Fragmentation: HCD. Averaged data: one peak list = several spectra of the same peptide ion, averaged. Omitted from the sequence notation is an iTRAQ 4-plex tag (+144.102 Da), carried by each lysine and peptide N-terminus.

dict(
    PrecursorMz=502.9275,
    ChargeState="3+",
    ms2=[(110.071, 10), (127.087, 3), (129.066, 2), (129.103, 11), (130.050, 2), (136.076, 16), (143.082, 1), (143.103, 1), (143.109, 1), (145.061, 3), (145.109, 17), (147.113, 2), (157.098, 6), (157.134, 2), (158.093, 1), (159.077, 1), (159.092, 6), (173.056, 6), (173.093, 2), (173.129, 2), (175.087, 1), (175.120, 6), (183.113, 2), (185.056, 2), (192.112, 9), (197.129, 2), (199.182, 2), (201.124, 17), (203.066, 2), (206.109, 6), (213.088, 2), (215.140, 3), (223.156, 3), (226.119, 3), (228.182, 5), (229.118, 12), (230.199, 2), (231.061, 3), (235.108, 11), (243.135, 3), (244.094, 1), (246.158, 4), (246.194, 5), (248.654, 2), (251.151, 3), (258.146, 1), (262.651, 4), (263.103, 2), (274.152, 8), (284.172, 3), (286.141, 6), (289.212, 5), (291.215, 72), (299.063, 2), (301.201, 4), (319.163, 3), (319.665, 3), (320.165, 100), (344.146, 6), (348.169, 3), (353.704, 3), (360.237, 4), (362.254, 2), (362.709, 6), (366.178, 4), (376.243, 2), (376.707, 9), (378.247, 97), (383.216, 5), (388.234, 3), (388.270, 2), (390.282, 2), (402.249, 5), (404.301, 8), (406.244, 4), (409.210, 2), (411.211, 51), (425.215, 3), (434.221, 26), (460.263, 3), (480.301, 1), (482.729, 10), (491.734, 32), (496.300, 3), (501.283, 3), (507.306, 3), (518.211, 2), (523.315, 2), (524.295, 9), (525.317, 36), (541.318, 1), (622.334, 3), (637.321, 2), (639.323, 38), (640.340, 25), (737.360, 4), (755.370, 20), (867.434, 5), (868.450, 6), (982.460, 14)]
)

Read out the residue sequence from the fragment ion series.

The precursor, m/z 502.9275 with charge state 3+, has neutral mass 1505.761 Da.

y ions: C-terminus first, starting mass water plus a proton (19.018):
y1 291.215: +272.197 = K(+144.10)
y2 378.247: +87.032 = S
y3 525.317: +147.070 = F
y4 640.340: +115.023 = D
y5 755.370: +115.030 = D
y6 868.450: +113.080 = L/I
Difference between MH+ and the last y ion: 638.32 = residues not identified by this step

For the b series, read from the N-terminus and start from a proton (1.007):
b1 274.152: +273.145 = E with the terminal +144.10
b2 411.211: +137.059 = H
b3 524.295: +113.084 = L/I
b4 639.323: +115.028 = D
b6 867.434: +228.111 = possibly D + L/I, or E + V, or M + P (order not shown)
b7 982.460: +115.026 = D
Remainder from the last b ion to MH+ minus water: 506.30 = residues not identified by this step

Matched peptide: EHIDLDDFSK. Calculated mass: 1505.761 Da. The masses do not tell L from I, so that choice is not read from the ladders.

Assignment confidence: 0.99
Fragment ions: 110.071 [imm. H], 145.109 [cleaved tag], 201.124 [int(ID-CO)], 203.066 [int(DD-CO)], 206.109 [b2++], 223.156 [int(HI-CO)], 229.118 [int(ID)], 231.061 [int(DD)], 235.108 [int(FS)], 246.158 [a1+], 251.151 [int(HI)], 262.651 [b3++], 263.103 [int(DF)], 274.152 [b1+], 291.215 [y1+], 320.165 [b4++], 344.146 [int(DLD)], 360.237 [y2-H2O+], 366.178 [int(HID)], 376.707 [b5++], 378.247 [y2+], 383.216 [a2+], 411.211 [b2+], 425.215 [b6-H2O++], 434.221 [b6++], 482.729 [b7-H2O++], 491.734 [b7++], 496.300 [a3+], 507.306 [y3-H2O+], 524.295 [b3+], 525.317 [y3+], 622.334 [y4-H2O+], 639.323 [b4+], 640.340 [y4+], 737.360 [y5-H2O+], 755.370 [y5+], 867.434 [b6+], 868.450 [y6+], 982.460 [b7+]